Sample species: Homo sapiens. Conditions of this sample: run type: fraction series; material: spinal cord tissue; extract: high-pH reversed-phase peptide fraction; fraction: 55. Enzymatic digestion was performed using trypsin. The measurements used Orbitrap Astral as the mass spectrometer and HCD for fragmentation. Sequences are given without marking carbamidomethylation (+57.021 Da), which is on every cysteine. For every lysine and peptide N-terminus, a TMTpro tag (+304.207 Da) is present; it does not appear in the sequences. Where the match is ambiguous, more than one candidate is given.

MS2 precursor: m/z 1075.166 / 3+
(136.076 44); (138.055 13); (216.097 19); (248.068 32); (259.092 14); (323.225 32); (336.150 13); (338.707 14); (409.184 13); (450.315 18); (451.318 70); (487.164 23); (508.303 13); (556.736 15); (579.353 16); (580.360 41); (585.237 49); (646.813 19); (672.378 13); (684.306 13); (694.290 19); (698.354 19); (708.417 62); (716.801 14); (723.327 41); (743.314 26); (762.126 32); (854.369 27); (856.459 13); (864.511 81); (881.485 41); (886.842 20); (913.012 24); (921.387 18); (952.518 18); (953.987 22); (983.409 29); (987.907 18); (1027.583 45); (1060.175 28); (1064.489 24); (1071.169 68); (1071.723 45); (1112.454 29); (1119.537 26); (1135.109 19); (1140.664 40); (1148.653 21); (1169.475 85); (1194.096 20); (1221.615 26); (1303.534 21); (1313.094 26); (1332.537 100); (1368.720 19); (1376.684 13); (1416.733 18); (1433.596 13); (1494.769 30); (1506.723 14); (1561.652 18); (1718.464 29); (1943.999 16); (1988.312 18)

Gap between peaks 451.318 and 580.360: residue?
Difference 129.042, in line with glutamate (E) (residue mass 129.043).

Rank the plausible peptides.
1. CEEMEEGYTQCSQFLYGVQEK 0.99

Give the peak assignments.
Y immonium 136.08 | y1+ 451.32 | y2+ 580.36 | y3+ 708.42 | b3+ 723.33 | b4+ 854.37 | y5+ 864.51 | b5+ 983.41 | y6+ 1027.58 | b6+ 1112.45 | y7+ 1140.66 | b7+ 1169.48 | b8+ 1332.54 | b9+ 1433.60 | b10+ 1561.65